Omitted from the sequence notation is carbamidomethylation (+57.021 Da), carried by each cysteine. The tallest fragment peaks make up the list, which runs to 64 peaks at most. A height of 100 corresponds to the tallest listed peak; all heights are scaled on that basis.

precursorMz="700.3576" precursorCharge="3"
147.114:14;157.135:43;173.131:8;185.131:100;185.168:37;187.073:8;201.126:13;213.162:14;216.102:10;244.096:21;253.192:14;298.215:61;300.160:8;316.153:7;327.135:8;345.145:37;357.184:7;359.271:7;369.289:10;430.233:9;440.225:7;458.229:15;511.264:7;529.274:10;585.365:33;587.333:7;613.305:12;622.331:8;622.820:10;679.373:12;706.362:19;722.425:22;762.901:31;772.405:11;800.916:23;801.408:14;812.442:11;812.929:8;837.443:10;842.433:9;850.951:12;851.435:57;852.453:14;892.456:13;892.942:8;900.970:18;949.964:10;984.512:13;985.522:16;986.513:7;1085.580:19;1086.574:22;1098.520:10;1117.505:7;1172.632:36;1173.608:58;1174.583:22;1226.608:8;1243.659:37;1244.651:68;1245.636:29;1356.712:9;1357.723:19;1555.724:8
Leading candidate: VTDCVISVPSFFTDAERR (0.90)
Backbone bonds with an ion: 6 of 17
Species: Homo sapiens
Precursor neutral mass: 2098.051 Da
Termini: one end was not made by the enzyme
Residues whose order the peaks leave open: V1-T2, S7-V8, P9-R18
Fragment annotation:
  613.305 y10++
  706.362 y12++
  762.901 y13++
  812.442 y14++
  892.456 y15++
  949.964 y16++
  201.126 b2
  316.153 b3
  173.131 a2

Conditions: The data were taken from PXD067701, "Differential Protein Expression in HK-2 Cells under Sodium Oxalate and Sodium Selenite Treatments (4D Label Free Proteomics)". In terms of species, the sample is from Homo sapiens. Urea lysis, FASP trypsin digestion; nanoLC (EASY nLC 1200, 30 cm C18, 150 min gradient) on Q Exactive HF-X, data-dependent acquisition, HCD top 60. Experimental condition: strain: HK-2; material: cells. Digestion protease: trypsin. Which fragmentation method? HCD.